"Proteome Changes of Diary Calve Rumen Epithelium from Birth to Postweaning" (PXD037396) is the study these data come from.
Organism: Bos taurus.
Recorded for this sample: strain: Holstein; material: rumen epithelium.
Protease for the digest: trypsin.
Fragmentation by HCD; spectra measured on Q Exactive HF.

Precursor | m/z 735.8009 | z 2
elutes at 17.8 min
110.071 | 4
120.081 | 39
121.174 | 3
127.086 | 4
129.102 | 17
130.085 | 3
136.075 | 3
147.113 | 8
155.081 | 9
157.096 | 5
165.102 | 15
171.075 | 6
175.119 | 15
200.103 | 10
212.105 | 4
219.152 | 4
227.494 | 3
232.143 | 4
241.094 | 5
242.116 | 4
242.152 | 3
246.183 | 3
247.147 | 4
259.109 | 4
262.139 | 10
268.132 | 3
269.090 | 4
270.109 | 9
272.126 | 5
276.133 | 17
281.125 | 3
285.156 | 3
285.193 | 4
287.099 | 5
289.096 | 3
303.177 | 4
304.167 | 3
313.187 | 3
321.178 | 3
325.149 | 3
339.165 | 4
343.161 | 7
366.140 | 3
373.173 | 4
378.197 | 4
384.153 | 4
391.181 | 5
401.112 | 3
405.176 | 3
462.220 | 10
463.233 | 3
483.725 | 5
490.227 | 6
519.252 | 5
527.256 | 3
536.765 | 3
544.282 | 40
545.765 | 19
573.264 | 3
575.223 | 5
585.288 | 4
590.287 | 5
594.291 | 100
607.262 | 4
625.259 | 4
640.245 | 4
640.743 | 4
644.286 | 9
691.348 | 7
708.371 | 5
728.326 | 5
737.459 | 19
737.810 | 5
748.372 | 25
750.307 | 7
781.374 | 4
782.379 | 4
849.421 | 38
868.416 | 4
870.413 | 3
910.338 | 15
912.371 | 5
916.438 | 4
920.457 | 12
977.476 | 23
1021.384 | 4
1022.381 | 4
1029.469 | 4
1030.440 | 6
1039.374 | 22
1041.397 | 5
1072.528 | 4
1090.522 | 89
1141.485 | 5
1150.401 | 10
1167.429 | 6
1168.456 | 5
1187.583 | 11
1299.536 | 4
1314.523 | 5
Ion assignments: 120.081: immonium F; 129.102: a2; 130.085: y1-NH3; 147.113: y1; 157.096: b2; 262.139: y2; 304.167: b3; 373.173: y3-H2O; 391.181: y3; 405.176: internal FQE; 462.220: y4; 575.223: y9-H2O++; 590.287: y5; 750.307: y6; 910.338: y7; 1021.384: y8-H2O; 1022.381: y8-H2O 13C; 1039.374: y8; 1150.401: y9-NH3; 1167.429: y9; 1314.523: y10
Peptide candidates:
  GVFQEC[Carbamidomethyl]C[Carbamidomethyl]QAEDK (0.99)
Modifications: carbamidomethylation on C6 and carbamidomethylation on C7 | Share of listed intensity explained: 21% | Cleavages seen: 10 of 11 | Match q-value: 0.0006 | Organism: Bos taurus | Stretches of unproven order: G1-V2